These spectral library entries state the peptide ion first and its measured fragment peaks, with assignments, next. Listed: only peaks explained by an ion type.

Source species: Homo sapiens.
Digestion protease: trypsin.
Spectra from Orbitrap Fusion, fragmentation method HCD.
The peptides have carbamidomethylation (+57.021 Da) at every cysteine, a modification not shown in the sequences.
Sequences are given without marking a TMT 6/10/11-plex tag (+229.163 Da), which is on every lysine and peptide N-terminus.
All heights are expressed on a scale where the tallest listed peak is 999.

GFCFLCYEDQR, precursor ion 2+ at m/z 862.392
[120.081, 181] (immonium F)
[133.042, 91] (immonium C(cam))
[136.075, 201] (immonium Y)
[158.092, 72] (y(1)-NH3)
[175.119, 293] (y(1))
[230.170, 695] (cleaved tag)
[259.196, 48] (a(1))
[285.167, 64] (y(2)-H2O)
[286.150, 134] (y(2)-NH3)
[287.190, 118] (b(1))
[303.177, 999] (y(2))
[406.263, 97] (a(2))
[418.203, 57] (y(3))
[434.259, 64] (b(2))
[566.298, 101] (a(3))
[594.288, 212] (b(3))
[741.356, 266] (b(4))
[826.448, 72] (a(5))
[854.445, 175] (b(5))
[986.472, 74] (a(6))
[1014.467, 147] (b(6))
[1290.516, 51] (y(9))
[1421.601, 102] (b(9))
Match confidence: very high, 99%

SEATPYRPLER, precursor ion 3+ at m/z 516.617
[158.091, 133] (y(1)-NH3)
[175.118, 999] (y(1))
[183.149, 62] (internal-PL-CO)
[211.143, 74] (internal-PL)
[230.170, 468] (cleaved tag)
[304.160, 57] (y(2))
[317.201, 74] (b(1))
[417.235, 106] (y(6) 2+)
[418.249, 61] (a(2))
[446.243, 416] (b(2))
[457.245, 190] (y(7)-NH3 2+)
[465.756, 81] (y(7) 2+)
[489.284, 78] (a(3))
[497.269, 113] (y(4)-NH3)
[514.297, 632] (y(4))
[551.802, 179] (y(9) 2+)
[590.328, 142] (a(4))
[600.313, 115] (b(4)-H2O)
[616.328, 74] (y(10) 2+)
[618.328, 483] (b(4))
[653.364, 128] (y(5)-NH3)
[678.357, 43] (b(10)-H2O 2+)
[687.360, 161] (b(10) 2+)
[756.399, 44] (internal-PYRPLE)
[774.425, 59] (precursor 2+)
[816.430, 168] (y(6)-NH3)
[913.490, 414] (y(7)-NH3)
Match confidence: very high, 99%